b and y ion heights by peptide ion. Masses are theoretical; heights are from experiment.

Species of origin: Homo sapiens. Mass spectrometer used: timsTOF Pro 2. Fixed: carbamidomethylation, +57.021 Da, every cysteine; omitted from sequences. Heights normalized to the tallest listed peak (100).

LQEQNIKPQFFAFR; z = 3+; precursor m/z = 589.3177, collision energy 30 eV
mz: 242.150, int: 100 b2
mz: 393.224, int: 50 y3
mz: 456.740, int: 11 y7(2+)
mz: 540.293, int: 60 y4
mz: 540.296, int: 52 b9(2+)
mz: 634.351, int: 95 y10(2+)
mz: 687.361, int: 41 y5
mz: 698.380, int: 74 y11(2+)
mz: 762.902, int: 100 y12(2+)
mz: 815.420, int: 89 y6
mz: 912.473, int: 39 y7
mz: 1040.568, int: 54 y8

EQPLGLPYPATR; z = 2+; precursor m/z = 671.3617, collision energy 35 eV
mz: 355.161, int: 64 b3
mz: 607.320, int: 92 y5
mz: 638.351, int: 57 b6
mz: 704.373, int: 100 y6
mz: 817.457, int: 72 y7
mz: 874.478, int: 27 y8
mz: 987.562, int: 45 y9
mz: 1084.615, int: 76 y10

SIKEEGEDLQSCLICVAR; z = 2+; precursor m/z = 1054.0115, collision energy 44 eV
mz: 246.156, int: 65 y2
mz: 505.255, int: 28 y4
mz: 587.304, int: 100 b5
mz: 618.339, int: 46 y5
mz: 978.486, int: 37 y8
mz: 1001.479, int: 96 b9
mz: 1106.545, int: 94 y9

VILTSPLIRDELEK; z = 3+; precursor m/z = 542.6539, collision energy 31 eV
mz: 213.160, int: 38 b2
mz: 276.155, int: 21 y2
mz: 389.239, int: 37 y3
mz: 518.282, int: 33 y4
mz: 556.819, int: 33 y9(2+)
mz: 600.335, int: 34 y10(2+)
mz: 633.309, int: 2 y5
mz: 650.859, int: 61 y11(2+)
mz: 707.401, int: 100 y12(2+)
mz: 763.943, int: 41 y13(2+)
mz: 789.410, int: 17 y6
mz: 902.494, int: 38 y7
mz: 1015.578, int: 13 y8
mz: 1112.631, int: 24 y9
mz: 1199.663, int: 17 y10
mz: 1300.711, int: 25 y11

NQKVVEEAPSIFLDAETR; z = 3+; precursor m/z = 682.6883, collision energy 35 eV
mz: 449.735, int: 74 b8(2+)
mz: 470.272, int: 49 b4
mz: 498.261, int: 71 b9(2+)
mz: 569.341, int: 71 b5
mz: 574.801, int: 74 y10(2+)
mz: 591.273, int: 92 y5
mz: 610.320, int: 100 y11(2+)
mz: 728.396, int: 70 b13(2+)
mz: 827.426, int: 54 b7
mz: 851.426, int: 81 y7
mz: 898.463, int: 30 b8
mz: 964.510, int: 26 y8
mz: 1051.542, int: 40 y9
mz: 1082.548, int: 30 b10
mz: 1148.595, int: 45 y10

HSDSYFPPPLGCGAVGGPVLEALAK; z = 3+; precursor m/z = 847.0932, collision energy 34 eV
mz: 402.271, int: 52 y4
mz: 420.763, int: 65 y8(2+)
mz: 514.727, int: 92 b9(2+)
mz: 527.319, int: 70 y11(2+)
mz: 590.221, int: 45 b5
mz: 644.398, int: 56 y6
mz: 708.306, int: 60 b13(2+)
mz: 737.289, int: 79 b6
mz: 743.825, int: 100 b14(2+)
mz: 793.359, int: 57 b15(2+)
mz: 821.870, int: 59 b16(2+)
mz: 834.342, int: 55 b7
mz: 840.519, int: 16 y8
mz: 897.540, int: 64 y9
mz: 954.562, int: 35 y10
mz: 975.529, int: 56 y20(2+)
mz: 1181.689, int: 26 y13

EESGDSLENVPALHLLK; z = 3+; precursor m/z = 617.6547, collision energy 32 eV
mz: 259.092, int: 55 b2
mz: 346.124, int: 71 b3
mz: 373.281, int: 38 y3
mz: 396.261, int: 37 y7(2+)
mz: 510.340, int: 33 y4
mz: 518.173, int: 45 b5
mz: 567.338, int: 35 y10(2+)
mz: 605.205, int: 8 b6
mz: 623.424, int: 36 y5
mz: 623.880, int: 64 y11(2+)
mz: 694.461, int: 30 y6
mz: 718.289, int: 42 b7
mz: 753.420, int: 52 y14(2+)
mz: 791.514, int: 100 y7
mz: 796.936, int: 35 y15(2+)
mz: 847.332, int: 42 b8
mz: 890.582, int: 13 y8
mz: 961.375, int: 22 b9
mz: 1004.625, int: 42 y9

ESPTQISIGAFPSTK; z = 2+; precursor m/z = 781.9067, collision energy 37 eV
mz: 217.082, int: 66 b2
mz: 335.193, int: 45 y3
mz: 415.182, int: 54 b4
mz: 432.245, int: 41 y4
mz: 543.241, int: 35 b5
mz: 579.314, int: 46 y5
mz: 650.351, int: 21 y6
mz: 656.325, int: 81 b6
mz: 707.372, int: 69 y7
mz: 743.357, int: 48 b7
mz: 820.456, int: 56 y8
mz: 856.441, int: 54 b8
mz: 907.488, int: 100 y9
mz: 913.463, int: 26 b9
mz: 984.500, int: 42 b10
mz: 1020.572, int: 25 y10
mz: 1131.568, int: 46 b11
mz: 1148.631, int: 55 y11
mz: 1249.679, int: 22 y12